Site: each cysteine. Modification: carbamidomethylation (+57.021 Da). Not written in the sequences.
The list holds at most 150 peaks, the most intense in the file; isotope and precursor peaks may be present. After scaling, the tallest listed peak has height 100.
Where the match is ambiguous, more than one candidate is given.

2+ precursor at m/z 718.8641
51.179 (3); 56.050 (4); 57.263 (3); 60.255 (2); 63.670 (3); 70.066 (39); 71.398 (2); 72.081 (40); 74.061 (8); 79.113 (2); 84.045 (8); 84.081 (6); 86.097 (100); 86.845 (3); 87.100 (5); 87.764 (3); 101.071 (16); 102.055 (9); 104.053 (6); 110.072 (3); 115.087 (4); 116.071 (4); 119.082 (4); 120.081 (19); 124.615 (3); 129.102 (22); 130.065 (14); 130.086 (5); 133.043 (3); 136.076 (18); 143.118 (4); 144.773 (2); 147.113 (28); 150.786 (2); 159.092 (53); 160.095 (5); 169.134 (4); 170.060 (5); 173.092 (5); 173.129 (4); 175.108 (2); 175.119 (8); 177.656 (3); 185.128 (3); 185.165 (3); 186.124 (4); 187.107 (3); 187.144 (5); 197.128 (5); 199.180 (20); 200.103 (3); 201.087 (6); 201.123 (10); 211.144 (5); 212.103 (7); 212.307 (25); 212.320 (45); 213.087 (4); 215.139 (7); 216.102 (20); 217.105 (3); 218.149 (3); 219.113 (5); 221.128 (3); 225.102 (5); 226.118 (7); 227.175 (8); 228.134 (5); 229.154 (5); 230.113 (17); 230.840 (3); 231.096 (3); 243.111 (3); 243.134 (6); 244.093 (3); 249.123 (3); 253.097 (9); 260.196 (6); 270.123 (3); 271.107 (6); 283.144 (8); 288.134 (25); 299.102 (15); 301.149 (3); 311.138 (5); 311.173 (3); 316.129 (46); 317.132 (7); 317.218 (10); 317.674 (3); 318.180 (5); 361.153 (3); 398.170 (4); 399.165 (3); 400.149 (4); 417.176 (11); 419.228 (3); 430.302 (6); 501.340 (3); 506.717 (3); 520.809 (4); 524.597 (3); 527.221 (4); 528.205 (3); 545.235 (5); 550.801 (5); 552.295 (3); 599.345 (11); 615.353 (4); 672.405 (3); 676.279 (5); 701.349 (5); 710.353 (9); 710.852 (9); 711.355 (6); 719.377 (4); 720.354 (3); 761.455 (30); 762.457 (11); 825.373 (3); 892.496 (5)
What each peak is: 147.113 [y1 +K], 260.196 [y2 +L], 317.218 [y3 +G], 430.302 [y4 +L], 501.340 [y5 +A], 761.455 [y7 +PY], 892.496 [y8 +M], 316.129 [b2 +WE], 417.176 [b3 +T], 545.235 [b4 +Q], 676.279 [b5 +M], 129.102 [y1-H2O], 130.086 [y1-NH3], 552.295 [y10-H2O^2+], 399.165 [b3-H2O], 527.221 [b4-H2O], 528.205 [b4-NH3], 288.134 [a2], 710.353 [precursor-NH3^2+], 185.128 [int AL], 212.103 [int TQ-H2O], 213.087 [int ET-H2O], 230.113 [int TQ], 231.096 [int ET], 361.153 [int TQM], 615.353 [int PYALGL], 70.066 [P immonium], 74.061 [T immonium], 84.045 [E-H2O immonium], 84.081 [K-NH3 immonium], 86.097 [L/I immonium], 101.071 [Q immonium], 102.055 [E immonium], 104.053 [M immonium], 136.076 [Y immonium], 159.092 [W immonium], 87.100 [L/I immonium M+1], 160.095 [W immonium M+1], 317.132 [b2 M+1], 710.852 [precursor-NH3^2+ M+1], 711.355 [precursor-NH3^2+ M+2], 762.457 [y7 M+1]
Ranking:
- WETQMPYALGLK | 99%
Modifications: none; Chemical formula: C67H101N15O18S; Monoisotopic mass: 1435.7170 Da; Share of listed intensity explained: 54%; Backbone bonds with an ion: 9 of 11; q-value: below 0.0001; Source protein: Uncharacterized protein (CNAG_05893, J9VPM4); Protein's organism: Cryptococcus neoformans; Precursor neutral mass: 1435.714 Da; Stretches of unproven order: W1-E2, P6-Y7

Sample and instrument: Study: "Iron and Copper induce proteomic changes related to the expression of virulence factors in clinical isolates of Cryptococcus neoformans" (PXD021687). The sample was sourced from Cryptococcus neoformans VNI. The sample: strain: clinical isolate 2807 (VNI); material: cytoplasmic protein extract of yeast cells; medium: minimal medium. The peptides come from proteins digested with trypsin. Measurements were performed with Q Exactive HF as the instrument.